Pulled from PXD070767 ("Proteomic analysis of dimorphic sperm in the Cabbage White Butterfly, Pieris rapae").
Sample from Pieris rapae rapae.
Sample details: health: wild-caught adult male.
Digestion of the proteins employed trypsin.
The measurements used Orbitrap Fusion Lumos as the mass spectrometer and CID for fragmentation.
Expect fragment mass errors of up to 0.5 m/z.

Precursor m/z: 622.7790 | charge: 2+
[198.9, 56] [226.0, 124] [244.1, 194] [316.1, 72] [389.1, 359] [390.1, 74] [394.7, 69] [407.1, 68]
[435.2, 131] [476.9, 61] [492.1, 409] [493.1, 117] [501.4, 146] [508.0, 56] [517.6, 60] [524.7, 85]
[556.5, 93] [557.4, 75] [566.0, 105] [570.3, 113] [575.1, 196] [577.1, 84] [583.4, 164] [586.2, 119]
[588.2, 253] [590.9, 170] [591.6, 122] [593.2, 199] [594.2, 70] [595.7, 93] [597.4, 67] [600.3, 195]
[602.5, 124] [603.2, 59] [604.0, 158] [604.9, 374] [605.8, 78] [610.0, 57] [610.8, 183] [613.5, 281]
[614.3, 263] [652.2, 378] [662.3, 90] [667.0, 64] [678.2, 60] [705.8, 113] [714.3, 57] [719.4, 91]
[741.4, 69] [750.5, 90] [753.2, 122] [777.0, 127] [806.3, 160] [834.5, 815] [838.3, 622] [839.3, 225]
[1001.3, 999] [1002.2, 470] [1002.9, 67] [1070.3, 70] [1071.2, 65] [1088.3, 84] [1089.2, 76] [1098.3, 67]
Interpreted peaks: 435.2 [y_3 +PYR]; 492.1 [y_4 +G]; 652.2 [y_5 +C[+57.0215]]; 838.3 [y_6 +W]; 1001.3 [y_7 +Y]; 501.4 [y_7++]; 1088.3 [y_8 +S]; 244.1 [b_2 +[+57.0215]-VS]; 407.1 [b_3 +Y]; 593.2 [b_4 +W]; 753.2 [b_5 +C[+57.0215]]; 226.0 [b_2-H2O]; 389.1 [b_3-H2O]; 575.1 [b_4-H2O]; 493.1 [y_4 isotope]; 594.2 [b_4 isotope]; 839.3 [y_6 isotope]; 1002.2 [y_7 isotope]
Proposed sequence: [+57.0215]-VSYWC[+57.0215]GPYR
Confidence in the match: 85%
Runners-up: none close
Precursor mass error: -0.8 ppm; Share of listed intensity explained: 46%; Neutral mass: 1243.543 Da; Order not fixed by the main ion series: P7-R9